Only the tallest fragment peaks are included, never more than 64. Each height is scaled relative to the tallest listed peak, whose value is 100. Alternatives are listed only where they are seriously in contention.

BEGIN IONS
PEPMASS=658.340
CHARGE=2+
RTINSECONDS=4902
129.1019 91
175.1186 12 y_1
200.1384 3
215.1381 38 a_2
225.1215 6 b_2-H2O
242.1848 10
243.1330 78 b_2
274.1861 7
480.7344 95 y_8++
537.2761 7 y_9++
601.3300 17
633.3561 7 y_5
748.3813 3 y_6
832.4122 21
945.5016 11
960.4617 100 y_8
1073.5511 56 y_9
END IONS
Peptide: ELIPDDAHLHR
Posterior probability: 99%
Not ruled out: none close
Modified residues: none | Molecular formula: C57H90N18O18 | Share of listed intensity explained: 72% | Bond coverage: 5 of 10 | Protein match: Urocanate hydratase (hutU, Q88CZ6) | Residues: 382-392 | Stretches of unproven order: E1-L2, P4-D5, A7-H10

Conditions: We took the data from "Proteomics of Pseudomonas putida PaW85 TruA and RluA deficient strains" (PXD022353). Source organism: Pseudomonas putida KT2440. Experimental condition: strain: PaW85 (KT2440 isogenic); material: whole cells; genotype: truA deletion; medium: M9 glucose + casamino acids; time: mid-log phase. Digested with trypsin. Instrument of acquisition: LTQ Orbitrap XL.